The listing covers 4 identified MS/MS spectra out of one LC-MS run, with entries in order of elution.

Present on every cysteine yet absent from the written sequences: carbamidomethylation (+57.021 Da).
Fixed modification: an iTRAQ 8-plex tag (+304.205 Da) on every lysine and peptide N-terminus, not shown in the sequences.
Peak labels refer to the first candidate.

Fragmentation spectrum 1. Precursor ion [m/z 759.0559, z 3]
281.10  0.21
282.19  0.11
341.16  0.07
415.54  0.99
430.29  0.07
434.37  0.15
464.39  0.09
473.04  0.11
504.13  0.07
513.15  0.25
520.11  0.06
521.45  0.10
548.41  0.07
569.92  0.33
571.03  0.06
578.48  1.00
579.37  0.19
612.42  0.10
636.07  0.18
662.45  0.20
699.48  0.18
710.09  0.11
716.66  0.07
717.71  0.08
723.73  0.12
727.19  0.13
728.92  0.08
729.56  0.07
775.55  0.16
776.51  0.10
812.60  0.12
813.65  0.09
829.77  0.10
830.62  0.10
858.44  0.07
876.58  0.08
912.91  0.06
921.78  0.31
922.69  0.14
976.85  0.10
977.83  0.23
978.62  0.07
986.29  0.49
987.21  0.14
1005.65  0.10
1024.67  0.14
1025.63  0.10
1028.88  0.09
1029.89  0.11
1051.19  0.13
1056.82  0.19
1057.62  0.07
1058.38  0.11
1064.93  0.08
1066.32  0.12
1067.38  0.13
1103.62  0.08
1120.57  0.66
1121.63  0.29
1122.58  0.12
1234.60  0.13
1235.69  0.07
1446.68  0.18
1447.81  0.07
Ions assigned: {"y7++": 415.54, "b1": 434.37, "y8++": 473.04, "y9++": 521.45, "b2": 548.41, "y10++": 578.48, "y5-NH3": 612.42, "y11++": 636.07, "b3": 662.45, "y6-NH3": 699.48, "y6": 716.66, "b4": 775.55, "b4 13C": 776.51, "y7-NH3": 812.60, "b5-H2O": 858.44, "b5": 876.58, "y16++": 921.78, "b6": 1005.65, "b16++": 1051.19, "b7-NH3": 1103.62, "b7": 1120.57, "b7 13C": 1121.63, "b8": 1234.60, "b8 13C": 1235.69, "b10": 1446.68, "b10 13C": 1447.81}
Peptide: ENNLTEDNPDLSVAQRR
Confidence in the match: high, 99%
Matched intensity: 54%; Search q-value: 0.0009

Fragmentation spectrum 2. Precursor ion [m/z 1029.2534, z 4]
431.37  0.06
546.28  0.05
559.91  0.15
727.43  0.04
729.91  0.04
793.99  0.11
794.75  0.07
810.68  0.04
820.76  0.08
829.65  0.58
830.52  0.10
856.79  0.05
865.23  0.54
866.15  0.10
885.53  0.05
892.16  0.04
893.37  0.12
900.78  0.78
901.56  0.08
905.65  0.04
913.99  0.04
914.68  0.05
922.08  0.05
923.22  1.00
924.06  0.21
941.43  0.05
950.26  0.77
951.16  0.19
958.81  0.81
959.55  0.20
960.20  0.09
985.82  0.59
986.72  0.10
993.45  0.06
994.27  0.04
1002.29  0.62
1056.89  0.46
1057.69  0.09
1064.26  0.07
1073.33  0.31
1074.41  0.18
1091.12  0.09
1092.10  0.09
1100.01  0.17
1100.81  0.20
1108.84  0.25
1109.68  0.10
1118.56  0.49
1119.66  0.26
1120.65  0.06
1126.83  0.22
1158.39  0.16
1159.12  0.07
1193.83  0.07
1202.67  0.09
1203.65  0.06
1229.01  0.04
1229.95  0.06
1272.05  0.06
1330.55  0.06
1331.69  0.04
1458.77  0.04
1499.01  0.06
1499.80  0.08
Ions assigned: {"y3": 431.37, "y4": 546.28, "y9++": 559.91, "b10++": 793.99, "b11++": 829.65, "y7": 893.37, "y16++": 923.22, "y17++": 958.81, "y18++": 1002.29, "b17++": 1056.89, "y20++": 1073.33, "b18-H2O++": 1091.12, "y21++": 1108.84, "y9": 1118.56, "y9 13C": 1119.66, "b19-H2O++": 1126.83, "y22++": 1158.39, "y23++": 1193.83, "b7": 1202.67, "b7 13C": 1203.65, "y24++": 1229.01, "b8": 1330.55, "b8 13C": 1331.69, "b9": 1458.77, "b26++": 1499.01}
Peptide: QEQQQQQQQQAAAVAAASAPQAQSSQPQSM(+15.99)LDQQR
Confidence in the match: high, 99%
Matched intensity: 52%; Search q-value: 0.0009

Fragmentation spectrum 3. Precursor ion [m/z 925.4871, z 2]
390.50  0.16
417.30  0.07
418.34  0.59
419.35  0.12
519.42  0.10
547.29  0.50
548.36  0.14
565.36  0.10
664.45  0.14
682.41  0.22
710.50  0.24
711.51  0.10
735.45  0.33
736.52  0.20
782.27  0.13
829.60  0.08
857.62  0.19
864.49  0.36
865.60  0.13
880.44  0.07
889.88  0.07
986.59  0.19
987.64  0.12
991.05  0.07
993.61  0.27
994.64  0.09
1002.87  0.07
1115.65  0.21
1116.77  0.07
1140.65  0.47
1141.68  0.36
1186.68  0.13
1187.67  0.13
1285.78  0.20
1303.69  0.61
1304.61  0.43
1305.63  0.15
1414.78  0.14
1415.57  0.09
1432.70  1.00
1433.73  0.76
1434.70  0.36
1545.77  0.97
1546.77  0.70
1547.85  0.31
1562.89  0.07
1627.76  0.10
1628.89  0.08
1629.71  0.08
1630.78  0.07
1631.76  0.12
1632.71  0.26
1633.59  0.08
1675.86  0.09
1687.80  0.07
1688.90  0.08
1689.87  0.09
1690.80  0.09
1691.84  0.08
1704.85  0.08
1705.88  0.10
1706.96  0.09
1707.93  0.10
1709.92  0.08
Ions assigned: {"a1": 390.50, "b1": 418.34, "b1 13C": 419.35, "a2": 519.42, "b2 or y4-H2O": 547.29, "y4": 565.36, "y5": 664.45, "a3": 682.41, "b3": 710.50, "b3 13C": 711.51, "y6": 735.45, "y6 13C": 736.52, "a4": 829.60, "b4": 857.62, "y7": 864.49, "y7 13C": 865.60, "b5": 986.59, "b5 13C": 987.64, "y8": 993.61, "y8 13C": 994.64, "b6": 1115.65, "b6 13C": 1116.77, "y9": 1140.65, "y9 13C": 1141.68, "b7": 1186.68, "b7 13C": 1187.67, "b8": 1285.78, "y10": 1303.69, "y10 13C": 1304.61, "y11-H2O": 1414.78, "y11": 1432.70, "y11 13C": 1433.73, "b10-NH3": 1545.77, "b10-NH3 13C": 1546.77, "b10": 1562.89, "b11": 1675.86}
Peptide: IEYFEEAVNYLR
Confidence in the match: high, 99%
Matched intensity: 77%; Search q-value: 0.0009

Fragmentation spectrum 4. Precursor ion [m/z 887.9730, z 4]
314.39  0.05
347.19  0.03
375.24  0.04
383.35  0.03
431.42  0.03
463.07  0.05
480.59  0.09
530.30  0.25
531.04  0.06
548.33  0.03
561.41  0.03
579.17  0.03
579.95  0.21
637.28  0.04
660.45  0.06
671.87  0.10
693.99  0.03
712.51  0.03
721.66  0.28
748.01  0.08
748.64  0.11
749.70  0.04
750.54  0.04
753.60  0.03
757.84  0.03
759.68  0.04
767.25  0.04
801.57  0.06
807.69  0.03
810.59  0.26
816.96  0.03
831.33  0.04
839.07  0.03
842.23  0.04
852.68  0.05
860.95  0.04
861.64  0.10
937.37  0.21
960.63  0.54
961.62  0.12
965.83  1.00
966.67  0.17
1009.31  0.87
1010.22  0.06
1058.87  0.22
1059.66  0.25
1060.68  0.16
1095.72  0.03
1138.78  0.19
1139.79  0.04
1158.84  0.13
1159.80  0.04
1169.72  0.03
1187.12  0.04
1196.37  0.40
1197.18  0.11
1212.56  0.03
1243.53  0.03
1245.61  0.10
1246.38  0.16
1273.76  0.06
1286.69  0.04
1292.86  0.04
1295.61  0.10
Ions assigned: {"y3": 375.24, "b9++": 579.95, "y12++": 693.99, "b5": 748.64, "b5 13C": 749.70, "y14++": 807.69, "b13++": 810.59, "b6": 861.64, "y16++": 937.37, "b7": 960.63, "b7 13C": 961.62, "y17++": 965.83, "y18++": 1009.31, "y19++": 1058.87, "b8": 1059.66, "b8 13C": 1060.68, "y20++ or y10-H2O": 1138.78, "b9": 1158.84, "b9 13C": 1159.80, "y21++": 1196.37, "y22++": 1245.61, "b10": 1273.76, "y23++": 1295.61}
Peptide: VTDGALVVVDCVSGVCVQTETVLRQAIAER
Confidence in the match: high, 99%
Matched intensity: 68%; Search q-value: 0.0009

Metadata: Taxonomy: Rattus rattus. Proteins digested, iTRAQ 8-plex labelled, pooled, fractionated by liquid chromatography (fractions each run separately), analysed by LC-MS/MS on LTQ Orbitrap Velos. Experimental condition: material: INS-1E insulinoma cells; strain: INS-1E. The peptides result from digestion with trypsin. MS/MS on LTQ Orbitrap Velos, fragmentation by CID. Expect fragment mass errors of up to 0.5 m/z.